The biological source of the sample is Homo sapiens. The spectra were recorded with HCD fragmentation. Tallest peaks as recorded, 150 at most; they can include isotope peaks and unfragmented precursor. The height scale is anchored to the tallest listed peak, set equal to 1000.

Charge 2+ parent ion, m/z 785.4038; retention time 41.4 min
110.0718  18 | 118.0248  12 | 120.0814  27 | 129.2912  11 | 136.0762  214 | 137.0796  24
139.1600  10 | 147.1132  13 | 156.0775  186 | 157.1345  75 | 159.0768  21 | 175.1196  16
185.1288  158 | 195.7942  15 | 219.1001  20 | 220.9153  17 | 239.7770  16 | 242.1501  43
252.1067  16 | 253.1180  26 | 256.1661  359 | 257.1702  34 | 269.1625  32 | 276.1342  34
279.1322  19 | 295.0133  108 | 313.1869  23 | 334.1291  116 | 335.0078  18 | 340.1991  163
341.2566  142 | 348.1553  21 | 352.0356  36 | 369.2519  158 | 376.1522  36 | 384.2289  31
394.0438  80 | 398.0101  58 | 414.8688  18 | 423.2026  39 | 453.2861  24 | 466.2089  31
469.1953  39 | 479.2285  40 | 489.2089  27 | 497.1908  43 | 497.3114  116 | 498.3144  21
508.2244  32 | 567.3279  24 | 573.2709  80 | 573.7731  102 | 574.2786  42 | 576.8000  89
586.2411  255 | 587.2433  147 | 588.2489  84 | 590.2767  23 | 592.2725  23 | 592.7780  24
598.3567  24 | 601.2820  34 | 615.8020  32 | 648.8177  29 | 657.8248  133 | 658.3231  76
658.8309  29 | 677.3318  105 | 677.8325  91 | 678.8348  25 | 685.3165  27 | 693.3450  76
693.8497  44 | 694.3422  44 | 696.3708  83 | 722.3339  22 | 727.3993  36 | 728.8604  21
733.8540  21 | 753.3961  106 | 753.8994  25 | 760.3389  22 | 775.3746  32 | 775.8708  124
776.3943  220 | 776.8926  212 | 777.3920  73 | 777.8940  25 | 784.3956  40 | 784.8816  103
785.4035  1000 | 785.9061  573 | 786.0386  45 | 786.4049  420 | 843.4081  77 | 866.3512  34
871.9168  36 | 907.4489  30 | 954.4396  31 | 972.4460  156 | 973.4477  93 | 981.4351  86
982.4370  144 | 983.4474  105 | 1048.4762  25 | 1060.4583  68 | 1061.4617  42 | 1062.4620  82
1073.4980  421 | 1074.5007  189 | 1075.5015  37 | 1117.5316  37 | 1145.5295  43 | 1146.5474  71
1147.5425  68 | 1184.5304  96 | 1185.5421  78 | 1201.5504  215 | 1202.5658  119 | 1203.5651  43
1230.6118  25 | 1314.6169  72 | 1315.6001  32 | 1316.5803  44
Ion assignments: 156.0775 y1 | 269.1625 y2 | 340.1991 y3 | 453.2861 y4 | 567.3279 y5 | 696.3708 y6 | 843.4081 y7 | 972.4460 y8 | 1073.4980 y9 | 1201.5504 y10 | 601.2820 y10++ | 657.8248 y11++ | 693.3450 y12++ | 728.8604 y13++ | 185.1288 b2 | 256.1661 b3 | 369.2519 b4 | 497.3114 b5 | 598.3567 b6 | 727.3993 b7 | 1117.5316 b10 | 1230.6118 b11 | 954.4396 y8-H2O | 1184.5304 y10-NH3 | 592.2725 y10-H2O++ | 592.7780 y10-NH3++ | 648.8177 y11-H2O++ | 157.1345 a2 | 341.2566 a4 | 776.3943 precursor-H2O++ | 785.4035 precursor++ | 242.1501 internal LQ | 313.1869 internal ALQ | 384.2289 internal AALQ | 110.0718 immonium H | 257.1702 b3 isotope | 498.3144 b5 isotope | 658.3231 y11++ isotope | 658.8309 y11++ 2nd isotope | 693.8497 y12++ isotope | 776.8926 precursor-H2O++ isotope | 777.3920 precursor-H2O++ 2nd isotope | 777.8940 precursor-H2O++ 3rd isotope | 785.9061 precursor++ isotope | 786.4049 precursor++ 2nd isotope | 973.4477 y8 isotope | 1074.5007 y9 isotope | 1075.5015 y9 2nd isotope | 1185.5421 y10-NH3 isotope
Leading candidate: LAALQTEM[+15.9949]ENLALH (0.99)
Mods: oxidation on M8 | Monoisotopic mass: 1568.7868 Da | Mass error: +3.9 ppm | Share of listed intensity explained: 60% | Backbone bonds with an ion: 13 of 13 | Source protein: Coiled-coil domain-containing protein 40 (CCDC40, Q4G0X9) | Species: Homo sapiens | Neutral mass: 1568.793 Da